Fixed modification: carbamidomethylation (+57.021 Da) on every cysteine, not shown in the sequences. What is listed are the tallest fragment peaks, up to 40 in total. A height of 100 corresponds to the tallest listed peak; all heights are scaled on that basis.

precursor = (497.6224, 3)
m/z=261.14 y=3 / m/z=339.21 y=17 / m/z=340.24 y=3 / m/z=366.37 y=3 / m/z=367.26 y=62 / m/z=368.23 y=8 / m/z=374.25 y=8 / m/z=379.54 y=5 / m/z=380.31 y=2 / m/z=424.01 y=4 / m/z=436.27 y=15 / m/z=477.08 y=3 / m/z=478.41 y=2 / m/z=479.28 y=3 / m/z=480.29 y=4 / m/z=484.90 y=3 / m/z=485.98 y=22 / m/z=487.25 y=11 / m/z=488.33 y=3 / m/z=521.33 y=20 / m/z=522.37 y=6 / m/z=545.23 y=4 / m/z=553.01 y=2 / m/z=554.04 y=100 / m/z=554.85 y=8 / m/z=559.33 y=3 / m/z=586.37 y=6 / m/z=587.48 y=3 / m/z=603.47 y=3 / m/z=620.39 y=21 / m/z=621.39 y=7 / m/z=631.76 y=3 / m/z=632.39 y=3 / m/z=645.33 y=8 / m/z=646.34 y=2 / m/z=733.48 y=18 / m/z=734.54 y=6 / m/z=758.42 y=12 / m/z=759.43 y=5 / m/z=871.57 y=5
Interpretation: Q[Deamidated]VGVPYIIVFLNK
Confidence in the match: 0.95
Modifications: deamidation on Q1
Elemental formula: C73H115N15O18
Precursor error: -6.1 ppm
Bonds covered: 7 of 12
Measured neutral mass: 1489.845 Da
Stretches of unproven order: Q1-V4, P5-Y6, N12-K13
Ion assignments:
ion	m/z
y2	261.14
y6++	367.26
y3	374.25
y7++	424.01
b8++	436.27
b9++	485.98
y4	521.33
y4 iso1	522.37
y9++	554.04
b10++	559.33
y5	620.39
y5 iso1	621.39
b6	645.33
b6 iso1	646.34
y6	733.48
y6 iso1	734.54
b7	758.42
b7 iso1	759.43
b8	871.57

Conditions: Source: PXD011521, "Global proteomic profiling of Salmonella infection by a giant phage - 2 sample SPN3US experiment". enzyme=trypsin. MS used: LTQ Orbitrap Velos. Low-resolution MS/MS; allow 0.5 m/z on fragment masses.